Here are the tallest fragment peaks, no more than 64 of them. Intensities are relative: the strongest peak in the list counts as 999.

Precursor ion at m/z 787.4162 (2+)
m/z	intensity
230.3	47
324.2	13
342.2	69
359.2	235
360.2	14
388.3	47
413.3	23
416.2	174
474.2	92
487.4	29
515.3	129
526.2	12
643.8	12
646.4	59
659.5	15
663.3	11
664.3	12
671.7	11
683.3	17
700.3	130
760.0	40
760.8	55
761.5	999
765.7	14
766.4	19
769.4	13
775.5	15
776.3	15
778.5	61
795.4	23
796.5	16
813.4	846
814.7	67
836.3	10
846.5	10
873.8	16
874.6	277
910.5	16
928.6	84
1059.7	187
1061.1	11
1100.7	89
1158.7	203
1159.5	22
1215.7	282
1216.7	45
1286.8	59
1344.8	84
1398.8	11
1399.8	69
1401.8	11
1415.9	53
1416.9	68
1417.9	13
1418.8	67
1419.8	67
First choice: [+229.1629]-WVMDLPEDAIR, 0.99
Modifications: a TMT 6/10/11-plex tag on the N-terminus | Chemical formula: C68[13C]4H113N16[15N]O20S | Source protein: RNA helicase (PAPYR_702, A0ABQ8UW72) | Taxon: Paratrimastix pyriformis | Observed mass: 1572.818 Da | Order not fixed by the main ion series: P6-E7
Peak identities: 359.2 is y3 | 360.2 is y3 M+1 | 388.3 is a1 | 416.2 is b1 | 474.2 is y4 | 487.4 is a2 | 515.3 is b2 | 646.4 is b3 | 700.3 is y6 | 761.5 is b4 | 778.5 is p-H2O^2 | 795.4 is y7-H2O | 813.4 is y7 | 874.6 is b5 | 928.6 is y8 | 1059.7 is y9 | 1100.7 is b7 | 1158.7 is y10 | 1159.5 is y10 M+1 | 1215.7 is b8 | 1216.7 is b8 M+1 | 1286.8 is b9 | 1399.8 is b10

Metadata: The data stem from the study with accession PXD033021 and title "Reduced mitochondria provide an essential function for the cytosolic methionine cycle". The biological source of the sample is Paratrimastix pyriformis. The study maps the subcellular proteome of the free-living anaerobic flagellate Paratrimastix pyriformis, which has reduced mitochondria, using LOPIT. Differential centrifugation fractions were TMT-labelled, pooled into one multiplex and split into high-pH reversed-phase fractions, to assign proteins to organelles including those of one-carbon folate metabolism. Sample details: material: cells; tmt channels: differential centrifugation subcellular fractions (LOPIT). Enzyme used for proteolysis: trypsin. Instrument: Orbitrap Fusion (fragmentation by CID). Fragment m/z values are accurate only to about 0.5.